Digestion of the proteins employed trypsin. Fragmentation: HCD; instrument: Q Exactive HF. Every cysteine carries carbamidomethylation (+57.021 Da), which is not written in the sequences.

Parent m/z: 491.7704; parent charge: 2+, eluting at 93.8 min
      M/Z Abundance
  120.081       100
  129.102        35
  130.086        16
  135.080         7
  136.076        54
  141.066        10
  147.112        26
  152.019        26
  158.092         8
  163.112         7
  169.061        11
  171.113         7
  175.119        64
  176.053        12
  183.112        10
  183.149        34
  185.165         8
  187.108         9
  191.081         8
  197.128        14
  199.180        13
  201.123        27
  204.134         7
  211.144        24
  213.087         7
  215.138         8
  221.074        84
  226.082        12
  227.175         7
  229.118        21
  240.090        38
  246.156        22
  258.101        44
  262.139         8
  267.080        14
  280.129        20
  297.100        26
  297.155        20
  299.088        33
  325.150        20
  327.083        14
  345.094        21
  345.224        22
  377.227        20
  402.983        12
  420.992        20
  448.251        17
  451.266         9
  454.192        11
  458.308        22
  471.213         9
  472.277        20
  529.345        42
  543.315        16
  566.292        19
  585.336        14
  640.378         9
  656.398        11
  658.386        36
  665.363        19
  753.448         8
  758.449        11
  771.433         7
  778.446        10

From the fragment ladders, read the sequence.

A precursor at m/z 491.7704 with charge 2+ means a neutral mass of 981.526 Da.

y series read C-terminus first; origin at water plus a proton (19.018):
y1 175.119: +156.101 = R
y2 246.156: +71.037 = A
y3 345.224: +99.068 = V
y4 458.308: +113.084 = L/I
y5 529.345: +71.037 = A
y6 658.386: +129.041 = E
Subtracting the last y ion from MH+: 324.15 = residues not identified by this step

We read the b series from the N-terminus, starting from a proton (1.007):
b? 226.082: +225.075 = residues not identified by this step
b? 325.150: +99.068 = V
b? 454.192: +129.042 = E

The steps fix [225.075]VEALVAR, where a mass stands for residues that they leave open. Any L could be I.

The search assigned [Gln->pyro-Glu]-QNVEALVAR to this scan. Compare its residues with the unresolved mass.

[Gln->pyro-Glu]-QN weighs 225.075, for the gap of 225.075.
Its calculated mass is 981.524 Da, and the precursor gives 981.526.

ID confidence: 0.99
Annotated peaks: 158.092: y1-NH3; 175.119: y1; 226.082: b2; 246.156: y2; 297.155: a3; 325.150: b3; 345.224: y3; 454.192: b4; 458.308: y4; 529.345: y5; 640.378: y6-H2O; 658.386: y6